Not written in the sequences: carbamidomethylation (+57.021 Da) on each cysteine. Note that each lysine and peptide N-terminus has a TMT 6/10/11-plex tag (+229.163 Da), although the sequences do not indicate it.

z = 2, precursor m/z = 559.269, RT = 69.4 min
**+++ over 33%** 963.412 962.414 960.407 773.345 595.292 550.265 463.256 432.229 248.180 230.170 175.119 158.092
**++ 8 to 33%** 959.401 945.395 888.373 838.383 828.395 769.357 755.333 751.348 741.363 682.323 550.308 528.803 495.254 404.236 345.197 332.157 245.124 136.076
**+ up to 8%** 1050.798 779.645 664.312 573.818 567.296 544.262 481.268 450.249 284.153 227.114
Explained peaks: y1 at 175.119 | y7 at 773.345 | b1 at 345.197 | b2 at 432.229 | b3 at 595.292 | b4 at 682.323 | b5 at 769.357 | y1-NH3 at 158.092 | y2-NH3 at 245.124 | y3-NH3 at 332.157 | y7-H2O at 755.333 | b4-H2O at 664.312 | b5-H2O at 751.348 | b6-H2O at 838.383 | a2 at 404.236 | a3 at 567.296 | a5 at 741.363 | prec-H2O 2+ at 550.265 | immonium Y at 136.076 | tag ion at 230.170
Hits:
#1 DSYSSSSR	98%
PTMs: only the fixed ones
Chemical formula: C42[13C]4H73N12[15N]O19
Calculated mass: 1116.5250 Da
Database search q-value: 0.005
Neutral mass: 1116.523 Da
Residues whose order the peaks leave open: none

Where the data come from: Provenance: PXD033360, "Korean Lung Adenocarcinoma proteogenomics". This sample is of Homo sapiens origin. Sample details: material: lung tissue; clinical group: never-smoker lung adenocarcinoma without EGFR or ALK alteration; extract: tryptic peptides, high-pH reversed-phase fraction, global proteome; fraction: 11. Enzyme: trypsin. MS instrument: Q Exactive | fragmentation: HCD.